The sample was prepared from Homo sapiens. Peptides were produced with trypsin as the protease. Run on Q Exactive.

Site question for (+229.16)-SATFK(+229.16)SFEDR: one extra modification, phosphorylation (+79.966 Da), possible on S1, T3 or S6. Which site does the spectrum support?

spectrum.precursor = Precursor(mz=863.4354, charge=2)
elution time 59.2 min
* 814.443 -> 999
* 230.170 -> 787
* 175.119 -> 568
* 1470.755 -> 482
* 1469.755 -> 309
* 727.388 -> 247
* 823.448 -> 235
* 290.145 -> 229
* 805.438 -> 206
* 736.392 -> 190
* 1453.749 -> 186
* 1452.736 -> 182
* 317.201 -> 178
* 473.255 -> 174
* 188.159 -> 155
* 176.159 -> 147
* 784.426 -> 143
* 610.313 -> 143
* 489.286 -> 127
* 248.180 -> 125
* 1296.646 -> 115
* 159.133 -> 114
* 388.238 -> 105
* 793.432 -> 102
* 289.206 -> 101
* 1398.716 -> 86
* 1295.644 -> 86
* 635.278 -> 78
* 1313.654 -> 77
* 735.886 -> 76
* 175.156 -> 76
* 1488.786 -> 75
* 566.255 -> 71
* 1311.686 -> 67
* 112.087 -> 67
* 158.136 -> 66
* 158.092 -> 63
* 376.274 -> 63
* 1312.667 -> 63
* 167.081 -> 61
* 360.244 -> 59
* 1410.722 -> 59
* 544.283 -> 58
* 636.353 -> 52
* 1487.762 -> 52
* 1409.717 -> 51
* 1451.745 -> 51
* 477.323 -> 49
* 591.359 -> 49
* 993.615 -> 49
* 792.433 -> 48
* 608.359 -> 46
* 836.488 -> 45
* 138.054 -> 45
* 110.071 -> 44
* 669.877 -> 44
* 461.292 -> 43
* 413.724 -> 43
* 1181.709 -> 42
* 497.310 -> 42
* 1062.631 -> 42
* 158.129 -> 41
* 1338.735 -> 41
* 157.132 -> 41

Placement on S6 fits b3 at 489.286, b4 at 636.353 and b5 at 993.615; placement on T3 does not. ion(s): b1 at 317.201, b2 at 388.238 and b3 at 489.286 | fits: S6 | does not fit: S1. The modified residue is S6: (+229.16)-SATFK(+229.16)S(+79.97)FEDR.

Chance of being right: 99%
Annotation: 112.087 (imm(R-NH3)), 158.092 (y1-NH3), 175.119 (y1), 230.170 (whole tag), 289.206 (a1), 290.145 (y2), 317.201 (b1), 360.244 (a2), 388.238 (b2), 461.292 (a3), 489.286 (b3), 497.310 (b5++), 566.255 (y4), 608.359 (a4), 635.278 (y5-H3PO4), 636.353 (b4), 669.877 (b8-H3PO4++), 727.388 (b9-H3PO4++), 814.443 (prec-H3PO4++), 993.615 (b5), 1062.631 (b6-H3PO4), 1311.686 (y9-H3PO4), 1338.735 (b8-H3PO4)